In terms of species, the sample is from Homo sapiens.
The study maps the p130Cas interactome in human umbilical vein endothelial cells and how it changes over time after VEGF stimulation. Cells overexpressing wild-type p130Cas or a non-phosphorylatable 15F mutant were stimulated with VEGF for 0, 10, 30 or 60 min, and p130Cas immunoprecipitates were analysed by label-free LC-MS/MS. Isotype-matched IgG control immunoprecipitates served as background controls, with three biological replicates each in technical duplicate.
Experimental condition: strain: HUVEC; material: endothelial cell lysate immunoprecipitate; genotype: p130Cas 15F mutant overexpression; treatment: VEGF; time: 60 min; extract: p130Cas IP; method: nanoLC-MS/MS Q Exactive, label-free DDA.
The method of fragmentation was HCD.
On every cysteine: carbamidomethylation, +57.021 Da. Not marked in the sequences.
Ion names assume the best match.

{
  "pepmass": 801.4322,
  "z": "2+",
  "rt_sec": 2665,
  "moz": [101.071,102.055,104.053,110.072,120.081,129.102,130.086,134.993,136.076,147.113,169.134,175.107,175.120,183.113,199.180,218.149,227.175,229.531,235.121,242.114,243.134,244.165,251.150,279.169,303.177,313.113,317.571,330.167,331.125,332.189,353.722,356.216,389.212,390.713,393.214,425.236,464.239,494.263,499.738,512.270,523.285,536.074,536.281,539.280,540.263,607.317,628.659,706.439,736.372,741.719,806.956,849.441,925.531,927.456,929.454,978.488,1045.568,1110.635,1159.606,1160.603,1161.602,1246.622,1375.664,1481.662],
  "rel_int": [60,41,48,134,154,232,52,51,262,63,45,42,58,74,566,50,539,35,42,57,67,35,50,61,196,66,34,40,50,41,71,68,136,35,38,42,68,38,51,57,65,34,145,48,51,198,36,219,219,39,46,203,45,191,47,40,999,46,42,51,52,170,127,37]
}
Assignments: 102.06 (E immonium), 120.08 (F immonium), 129.10 (y1-H2O), 130.09 (y1-NH3), 147.11 (y1), 199.18 (a2), 218.15 (y2), 227.18 (b2), 243.13 (internal LQ[Deamidated]), 313.11 (internal Q[Deamidated]SN-H2O), 331.13 (internal Q[Deamidated]SN), 332.19 (y3), 356.22 (b3), 389.21 (y4), 425.24 (b4-H2O), 523.29 (y10(2+)), 536.28 (y5), 539.28 (b5-H2O), 540.26 (b5-NH3), 607.32 (y6), 849.44 (y8), 1045.57 (y10), 1159.61 (y11), 1160.60 (y11 isotope), 1161.60 (y11 2nd isotope), 1246.62 (y12), 1375.66 (y13)
Peptide call: LLQ[Deamidated]SNPVLEAFGNAK
Posterior probability: 99%
Modified residues: deamidation on Q3
Calculated mass: 1600.8461 Da
Bond coverage: 11 of 14
Order taken from the database: P6-V7, L8-E9